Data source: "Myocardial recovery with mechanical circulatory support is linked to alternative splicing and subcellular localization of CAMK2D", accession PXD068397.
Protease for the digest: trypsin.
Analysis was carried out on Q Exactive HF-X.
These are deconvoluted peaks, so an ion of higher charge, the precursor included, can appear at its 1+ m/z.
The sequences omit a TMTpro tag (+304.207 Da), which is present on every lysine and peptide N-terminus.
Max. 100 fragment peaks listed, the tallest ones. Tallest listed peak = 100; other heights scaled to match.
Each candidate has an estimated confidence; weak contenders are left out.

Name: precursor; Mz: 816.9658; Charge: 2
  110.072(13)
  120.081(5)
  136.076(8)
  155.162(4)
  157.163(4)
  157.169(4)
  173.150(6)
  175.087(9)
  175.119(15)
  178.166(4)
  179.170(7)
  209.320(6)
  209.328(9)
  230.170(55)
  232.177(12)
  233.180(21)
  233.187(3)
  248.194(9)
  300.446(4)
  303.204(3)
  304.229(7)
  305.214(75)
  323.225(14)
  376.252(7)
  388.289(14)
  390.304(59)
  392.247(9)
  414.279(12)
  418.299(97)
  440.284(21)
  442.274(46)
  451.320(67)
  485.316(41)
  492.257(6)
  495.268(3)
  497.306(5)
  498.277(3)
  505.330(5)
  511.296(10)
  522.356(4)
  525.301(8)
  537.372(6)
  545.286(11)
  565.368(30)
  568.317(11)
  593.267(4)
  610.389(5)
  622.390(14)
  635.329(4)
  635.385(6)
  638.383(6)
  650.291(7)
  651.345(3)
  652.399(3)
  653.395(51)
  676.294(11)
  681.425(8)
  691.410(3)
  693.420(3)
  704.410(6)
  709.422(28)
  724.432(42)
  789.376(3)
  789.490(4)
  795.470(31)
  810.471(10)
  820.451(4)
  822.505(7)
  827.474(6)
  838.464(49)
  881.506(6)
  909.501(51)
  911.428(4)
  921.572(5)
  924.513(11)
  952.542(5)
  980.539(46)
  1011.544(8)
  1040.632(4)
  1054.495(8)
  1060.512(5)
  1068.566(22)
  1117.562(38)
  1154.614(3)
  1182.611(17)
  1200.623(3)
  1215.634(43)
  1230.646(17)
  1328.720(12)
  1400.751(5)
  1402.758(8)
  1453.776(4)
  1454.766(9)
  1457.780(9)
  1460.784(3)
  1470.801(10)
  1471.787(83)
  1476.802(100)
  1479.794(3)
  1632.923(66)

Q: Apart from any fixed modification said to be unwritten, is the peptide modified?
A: Yes. The peptide carries the following: oxidation on W8.

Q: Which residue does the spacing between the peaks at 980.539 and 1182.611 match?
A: Gap of 202.072 observed, consistent with residue mass 202.074 for tryptophan (W) with oxidation.

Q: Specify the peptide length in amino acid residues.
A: Length: 9 residues.

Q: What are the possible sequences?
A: IFGSEAAW[Oxidation]K
Estimated probability: 0.90
Other contenders: none found

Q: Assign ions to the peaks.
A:
418.299  b1
305.214  cleaved tag
451.320  y1
1632.923  p
390.304  a1
653.395  y2
909.501  b6
838.464  b5
980.539  b7
1215.634  y8
724.432  y3
795.470  y4
565.368  b2
709.422  b4
1068.566  y7
1182.611  b8
622.390  b3
924.513  y5
810.471  a5
1011.544  y6
681.425  a4
635.385  y2-H2O
881.506  a6
537.372  a2
952.542  a7
120.081  immonium F
820.451  b5-H2O
1154.614  a8
691.410  b4-H2O

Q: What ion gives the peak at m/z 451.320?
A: The peak at m/z 451.320 is assigned to y1, which represents the last residue (K), charge 1+.

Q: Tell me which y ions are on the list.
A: y1, y2, y3, y4, y5, y6, y7 and y8.